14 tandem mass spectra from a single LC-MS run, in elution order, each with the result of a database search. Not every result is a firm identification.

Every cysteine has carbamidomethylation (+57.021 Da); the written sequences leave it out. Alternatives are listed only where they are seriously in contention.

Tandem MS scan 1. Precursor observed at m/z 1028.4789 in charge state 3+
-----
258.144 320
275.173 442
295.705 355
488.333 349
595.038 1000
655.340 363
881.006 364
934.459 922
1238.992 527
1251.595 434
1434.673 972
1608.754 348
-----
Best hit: KPSAAAEESNTNTATSSPSGCVACTDLVQK with an M+2 precursor
Probability: 60%
Other possibilities: something else (prob. 40%)
Precursor neutral mass: 3082.415 Da (M+2 peak)
Peak assignments: y2-NH3 258.144, y2 275.173, b7 655.340, y8 934.459, y13 1434.673, y15 1608.754

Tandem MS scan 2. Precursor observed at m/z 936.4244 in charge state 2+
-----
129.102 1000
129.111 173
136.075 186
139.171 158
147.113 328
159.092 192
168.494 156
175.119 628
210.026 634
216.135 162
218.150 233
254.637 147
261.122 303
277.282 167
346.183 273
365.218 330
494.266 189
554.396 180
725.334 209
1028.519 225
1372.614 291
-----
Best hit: YPTHSVNEAFCAEFAK with an M+1 precursor
Probability: 90%
PTMs: only the fixed ones
Chemical formula: C84H119N21O26S
Calculated mass: 1869.8356 Da
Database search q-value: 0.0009
Protein match: TRUD domain-containing protein (LtaPh_1112700, A0A640KAZ6)
Organism: Leishmania tarentolae
Precursor neutral mass: 1870.834 Da (M+1 peak)
Peak assignments: y1-H2O 129.102, imm. Y 136.075, y1 147.113, y2 218.150, b2 261.122, y3 365.218, y4 494.266, y6 725.334, y12 1372.614

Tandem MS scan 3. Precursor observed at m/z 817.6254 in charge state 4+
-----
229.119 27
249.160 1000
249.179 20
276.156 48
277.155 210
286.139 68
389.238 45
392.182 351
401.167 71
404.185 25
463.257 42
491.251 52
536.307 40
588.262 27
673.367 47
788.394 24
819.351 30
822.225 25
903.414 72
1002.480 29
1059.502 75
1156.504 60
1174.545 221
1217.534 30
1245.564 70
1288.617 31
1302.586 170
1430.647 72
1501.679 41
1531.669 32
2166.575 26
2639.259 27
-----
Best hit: YIDVADPNNEKASSSSSAGAGAN[Deamidated]GVDDHFLEK with an M+1 precursor
Probability: 90%
PTMs: deamidation on N23
Chemical formula: C137H208N38O55
Calculated mass: 3265.4647 Da
Protein match: Uncharacterized protein (LtaPh_2719700, A0A640KKQ5)
Organism: Leishmania tarentolae
Precursor neutral mass: 3266.472 Da (M+1 peak)
Peak assignments: int ID 229.119, a2 249.160, y2 276.156, b2 277.155, int DVA 286.139, y3 389.238, b3 392.182, int DVAD 401.167, b4 491.251, y4 536.307, y18+++ 588.262, y5 673.367, y6 788.394, y7 903.414, y8 1002.480, y9 1059.502, y10 1174.545, y11 1245.564, y12 1302.586, y14 1430.647, y15 1501.679

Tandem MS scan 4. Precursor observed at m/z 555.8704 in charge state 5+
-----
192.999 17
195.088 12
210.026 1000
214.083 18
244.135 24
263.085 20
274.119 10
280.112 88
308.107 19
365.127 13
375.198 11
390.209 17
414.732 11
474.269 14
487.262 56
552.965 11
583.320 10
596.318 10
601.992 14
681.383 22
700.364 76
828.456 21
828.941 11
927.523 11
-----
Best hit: unidentified
Precursor neutral mass: 2774.316 Da

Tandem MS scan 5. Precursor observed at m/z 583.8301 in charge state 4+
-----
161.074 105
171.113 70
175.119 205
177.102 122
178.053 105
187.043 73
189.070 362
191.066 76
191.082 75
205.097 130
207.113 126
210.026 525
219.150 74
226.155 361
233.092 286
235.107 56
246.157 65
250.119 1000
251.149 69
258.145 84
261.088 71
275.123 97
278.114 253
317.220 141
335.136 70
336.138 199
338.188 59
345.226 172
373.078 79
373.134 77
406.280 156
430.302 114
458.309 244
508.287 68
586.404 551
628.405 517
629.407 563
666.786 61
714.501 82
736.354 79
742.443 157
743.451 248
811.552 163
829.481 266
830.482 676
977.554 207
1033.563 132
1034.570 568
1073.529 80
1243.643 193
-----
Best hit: NYGLSLHHIIQEDPKKIVAR with an M+1 precursor
Probability: 90%
PTMs: none
Chemical formula: C105H171N31O29
Calculated mass: 2330.2859 Da
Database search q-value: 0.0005
Protein match: [acyl-carrier-protein] S-malonyltransferase (LtaPh_3535100, A0A640KTC9)
Organism: Leishmania tarentolae
Precursor neutral mass: 2331.291 Da (M+1 peak)
Peak assignments: y1 175.119, y2 246.157, a2 250.119, int GLS 258.145, b2-NH3 261.088, b2 278.114, b3 335.136, y3 345.226, int QED 373.134, y7++ 406.280, y4 458.309, y5 586.404, y6 714.501, y7 811.552, b18-H2O++ 1034.570

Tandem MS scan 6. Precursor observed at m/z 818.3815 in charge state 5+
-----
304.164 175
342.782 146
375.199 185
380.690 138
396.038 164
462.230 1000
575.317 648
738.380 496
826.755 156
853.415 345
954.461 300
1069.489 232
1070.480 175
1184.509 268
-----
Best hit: MFPPINHNFQQEKTLNPHNASEPTQDDTDYLSAER with an M+3 precursor
Probability: 55%
Other possibilities: MFPPINHNFQQEKTLNPHN[Deamidated]ASEPTQDDTDYLSAER with an M+2 precursor (prob. 5%); MFPPINHN[Deamidated]FQQEKTLNPHNASEPTQDDTDYLSAER with an M+2 precursor (prob. 5%); MFPPIN[Deamidated]HNFQQEKTLNPHNASEPTQDDTDYLSAER with an M+2 precursor (prob. 5%); something else (prob. 30%)
Precursor neutral mass: 4086.871 Da (M+3 peak)
Peak assignments for the first candidate: y2 304.164, y3 375.199, y4 462.230, y5 575.317, y6 738.380, y7 853.415, y8 954.461, y9 1069.489, y10 1184.509

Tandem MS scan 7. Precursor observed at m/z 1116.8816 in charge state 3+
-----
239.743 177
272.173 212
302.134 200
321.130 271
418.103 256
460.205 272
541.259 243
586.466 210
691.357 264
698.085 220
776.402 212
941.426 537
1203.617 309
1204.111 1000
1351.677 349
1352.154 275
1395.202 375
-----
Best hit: ATEASVSSAHPAALSAAETVDSASSSSFWLRPR with an M+2 precursor
Probability: 60%
Other possibilities: something else (prob. 40%)
Precursor neutral mass: 3347.623 Da (M+2 peak)
Peak assignments: y2 272.173, b3 302.134, b5 460.205, b6-H2O 541.259, b10 941.426, y23++ 1203.617, y23++ 13C 1204.111

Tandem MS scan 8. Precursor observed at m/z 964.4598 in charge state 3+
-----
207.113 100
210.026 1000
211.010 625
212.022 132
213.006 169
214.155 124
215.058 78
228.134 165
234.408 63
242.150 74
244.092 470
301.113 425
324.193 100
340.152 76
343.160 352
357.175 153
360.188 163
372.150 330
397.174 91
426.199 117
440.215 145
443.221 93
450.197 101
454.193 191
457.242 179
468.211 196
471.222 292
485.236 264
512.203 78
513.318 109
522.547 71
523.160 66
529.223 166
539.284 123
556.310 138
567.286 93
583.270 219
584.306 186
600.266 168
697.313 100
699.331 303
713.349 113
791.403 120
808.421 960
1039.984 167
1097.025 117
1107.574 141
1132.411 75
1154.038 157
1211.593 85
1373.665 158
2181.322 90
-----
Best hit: VAGDQLDIEESGATNPGELADWRQYR with an M+1 precursor
Probability: 90%
PTMs: none
Chemical formula: C123H188N36O45
Calculated mass: 2889.3529 Da
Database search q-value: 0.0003
Protein match: Pentacotripeptide-repeat region of PRORP domain-containing protein (LtaPh_2017200, A0A640KET7)
Organism: Leishmania tarentolae
Precursor neutral mass: 2890.358 Da (M+1 peak)
Peak assignments: b3 228.134, int AGD 244.092, int GDQ 301.113, b4 343.160, int DQL 357.175, int AGDQ 372.150, b5-NH3 454.193, b5 471.222, a6 556.310, b6-NH3 567.286, int PGELAD 583.270, b6 584.306, b7 699.331, y5-NH3 791.403, y5 808.421, y18++ 1039.984, y8 1107.574, y20++ 1154.038, y11-NH3 1373.665

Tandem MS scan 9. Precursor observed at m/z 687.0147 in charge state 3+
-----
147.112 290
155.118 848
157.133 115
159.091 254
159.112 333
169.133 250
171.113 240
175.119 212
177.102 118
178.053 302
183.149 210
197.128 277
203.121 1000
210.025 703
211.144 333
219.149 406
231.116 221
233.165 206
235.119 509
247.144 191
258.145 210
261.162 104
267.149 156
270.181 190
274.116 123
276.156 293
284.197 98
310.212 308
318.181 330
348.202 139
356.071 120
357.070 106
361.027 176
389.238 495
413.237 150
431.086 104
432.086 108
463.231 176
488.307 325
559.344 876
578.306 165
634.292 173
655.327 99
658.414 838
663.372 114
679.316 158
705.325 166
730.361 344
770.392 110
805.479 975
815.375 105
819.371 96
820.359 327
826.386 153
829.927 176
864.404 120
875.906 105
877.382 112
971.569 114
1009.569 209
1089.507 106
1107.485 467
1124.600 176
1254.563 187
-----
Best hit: VMPHLN[Deamidated]GNADGFFVAVLEK
Probability: 75%
Other possibilities: VMPHLNGN[Deamidated]ADGFFVAVLEK (prob. 20%)
Protein match: SAM-dependent MTase RsmB/NOP-type domain-containing protein (LtaPh_1712800, A0A640KE08)
Organism: Leishmania tarentolae
Precursor neutral mass: 2058.022 Da
Peak assignments for the first candidate: y1 147.112, a2 203.121, b2 231.116, y2-H2O 258.145, int VAV 270.181, y2 276.156, int AVL 284.197, int FVA 318.181, int PHL 348.202, y3 389.238, int AVLE 413.237, int PHLN[Deamidated] 463.231, y4 488.307, y5 559.344, b5 578.306, int PHLN[Deamidated]GN 634.292, y6 658.414, y7 805.479, b8 864.404, y9 1009.569, b11 1107.485, y10 1124.600, b12 1254.563

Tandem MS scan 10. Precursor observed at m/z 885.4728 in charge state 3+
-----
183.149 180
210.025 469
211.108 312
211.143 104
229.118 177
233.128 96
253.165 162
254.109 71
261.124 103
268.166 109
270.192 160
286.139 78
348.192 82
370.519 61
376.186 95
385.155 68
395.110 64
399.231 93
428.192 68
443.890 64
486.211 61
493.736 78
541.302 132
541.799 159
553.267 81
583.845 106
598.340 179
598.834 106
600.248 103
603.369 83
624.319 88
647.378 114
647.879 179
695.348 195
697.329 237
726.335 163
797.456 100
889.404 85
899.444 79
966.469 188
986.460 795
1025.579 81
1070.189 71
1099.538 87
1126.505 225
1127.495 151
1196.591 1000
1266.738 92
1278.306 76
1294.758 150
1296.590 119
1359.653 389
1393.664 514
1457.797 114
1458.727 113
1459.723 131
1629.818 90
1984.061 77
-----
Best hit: LRPHVGHLN[Deamidated]GLVYPLPYYAMWR with an M+1 precursor
Probability: 90%
PTMs: deamidation on N9
Chemical formula: C127H185N33O28S
Calculated mass: 2652.3788 Da
Protein match: Uncharacterized protein (LtaPh_0301400, A0A640KCN9)
Organism: Leishmania tarentolae
Precursor neutral mass: 2653.397 Da (M+1 peak)
Peak assignments: int PL-CO 183.149, int PL 211.143, int LN[Deamidated] 229.118, int YP-CO 233.128, b2-NH3 253.165, int YP 261.124, b2 270.192, int LN[Deamidated]G 286.139, b7++ 399.231, y7++ 493.736, b10++ 541.799, b11++ 598.340, b5 603.369, b12++ 647.879, y5 726.335, b7 797.456, y6 889.404, y7 986.460, b9 1025.579, y8 1099.538, y9 1196.591, a12 1266.738, b12 1294.758, y10 1359.653, b13 1457.797, y11 1458.727, y11 13C 1459.723

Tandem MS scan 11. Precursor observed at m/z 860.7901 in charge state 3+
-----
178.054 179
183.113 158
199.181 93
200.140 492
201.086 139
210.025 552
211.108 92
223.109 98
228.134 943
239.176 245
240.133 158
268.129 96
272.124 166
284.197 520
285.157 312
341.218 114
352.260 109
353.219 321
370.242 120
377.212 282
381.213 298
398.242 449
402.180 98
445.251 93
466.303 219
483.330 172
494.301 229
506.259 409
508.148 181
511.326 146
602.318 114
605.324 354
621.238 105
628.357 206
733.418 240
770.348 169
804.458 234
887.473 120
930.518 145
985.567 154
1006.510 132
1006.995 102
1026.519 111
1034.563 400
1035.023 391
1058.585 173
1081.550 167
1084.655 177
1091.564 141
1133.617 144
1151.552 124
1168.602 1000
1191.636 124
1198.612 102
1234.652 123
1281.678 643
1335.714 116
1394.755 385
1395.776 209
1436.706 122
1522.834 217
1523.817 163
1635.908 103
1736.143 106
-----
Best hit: GLLNLGTDCLQLLSNYAKVETTR with an M+1 precursor
Probability: 99%
PTMs: only the fixed ones
Chemical formula: C111H187N31O37S
Calculated mass: 2578.3425 Da
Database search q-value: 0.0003
Protein match: Uncharacterized protein (LtaPh_1612200, A0A640KCQ4)
Organism: Leishmania tarentolae
Precursor neutral mass: 2579.348 Da (M+1 peak)
Peak assignments: int AK 200.140, int LN 228.134, b3 284.197, int NLG 285.157, int LLN 341.218, a4 370.242, y3 377.212, b4-NH3 381.213, b4 398.242, int CLQ 402.180, a5 483.330, b5-NH3 494.301, y4 506.259, b5 511.326, y5 605.324, y6 733.418, y7 804.458, y17++ 1006.510, y18-NH3++ 1026.519, y18++ 1035.023, y9 1081.550, y19++ 1091.564, y10-NH3 1151.552, y10 1168.602, y11 1281.678, y12 1394.755, y13 1522.834, y14 1635.908

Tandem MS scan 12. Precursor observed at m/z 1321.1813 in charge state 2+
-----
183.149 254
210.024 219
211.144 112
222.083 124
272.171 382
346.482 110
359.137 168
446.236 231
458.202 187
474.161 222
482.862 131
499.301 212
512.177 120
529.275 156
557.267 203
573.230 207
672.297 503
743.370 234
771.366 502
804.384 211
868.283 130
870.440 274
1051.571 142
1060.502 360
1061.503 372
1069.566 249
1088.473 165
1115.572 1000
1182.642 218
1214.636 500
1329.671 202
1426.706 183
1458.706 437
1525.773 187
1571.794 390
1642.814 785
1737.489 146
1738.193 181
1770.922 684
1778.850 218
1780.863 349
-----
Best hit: VVDGWDVVKAIEDVPLTTAGEAAER with an M+1 precursor
Probability: 99%
PTMs: none
Chemical formula: C116H186N30O40
Calculated mass: 2639.3443 Da
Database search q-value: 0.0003
Protein match: Cyclophilin-like protein (LtaPh_3632100, A0A640KWL3)
Organism: Leishmania tarentolae
Precursor neutral mass: 2640.348 Da (M+1 peak)
Peak assignments: int PL-CO 183.149, int PL 211.144, int DGW 359.137, y4 446.236, int VDGW 458.202, int DGWD 474.161, a5 529.275, b5 557.267, b6 672.297, a7 743.370, b7 771.366, y8 804.384, b8 870.440, b10-H2O 1051.571, b10 1069.566, y11 1115.572, b11 1182.642, y12 1214.636, y13 1329.671, b13 1426.706, y14 1458.706, b14 1525.773, y15 1571.794, y16 1642.814, y17 1770.922

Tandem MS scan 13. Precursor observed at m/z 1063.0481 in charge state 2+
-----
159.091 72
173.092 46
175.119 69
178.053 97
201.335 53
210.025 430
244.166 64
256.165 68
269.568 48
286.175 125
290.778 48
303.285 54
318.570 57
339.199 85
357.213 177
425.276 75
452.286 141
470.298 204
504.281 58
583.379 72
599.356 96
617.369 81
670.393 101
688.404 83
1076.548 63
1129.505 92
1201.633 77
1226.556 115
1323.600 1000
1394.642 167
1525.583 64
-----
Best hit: TALALLFAPPPYNSFEGGMK with an M+1 precursor
Probability: 90%
PTMs: none
Chemical formula: C100H150N22O27S
Calculated mass: 2123.0761 Da
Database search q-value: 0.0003
Protein match: Prp8 protein homologue, putative (LtaPh_3539600, A0A640KTJ2)
Organism: Leishmania tarentolae
Precursor neutral mass: 2124.082 Da (M+1 peak)
Peak assignments: b2 173.092, int ALA 256.165, b3 286.175, b4-H2O 339.199, b4 357.213, b5-H2O 452.286, b5 470.298, b6 583.379, y10 1129.505, y11 1226.556, y12 1323.600, y13 1394.642

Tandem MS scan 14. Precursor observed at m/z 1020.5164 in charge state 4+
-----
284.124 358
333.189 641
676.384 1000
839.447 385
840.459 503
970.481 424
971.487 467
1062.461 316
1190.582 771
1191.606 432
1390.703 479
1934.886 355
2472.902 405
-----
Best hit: VAAPDIAAEWDQEKNPLHLYPDIVSIGYMYPVFWK with an M+3 precursor
Probability: 60%
Other possibilities: something else (prob. 40%)
Precursor neutral mass: 4078.036 Da (M+3 peak)
Peak assignments: int APD 284.124, y2 333.189, y5 676.384, y6 839.447, y7 970.481, y7 13C 971.487, y9 1190.582, y11 1390.703

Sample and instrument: Organisms in this study: Leishmania tarentolae and Trypanosoma cruzi cruzi. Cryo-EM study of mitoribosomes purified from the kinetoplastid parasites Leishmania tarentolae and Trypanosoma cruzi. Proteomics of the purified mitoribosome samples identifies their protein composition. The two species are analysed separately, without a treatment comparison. enzyme=trypsin. Instrument and fragmentation method: Q Exactive, HCD.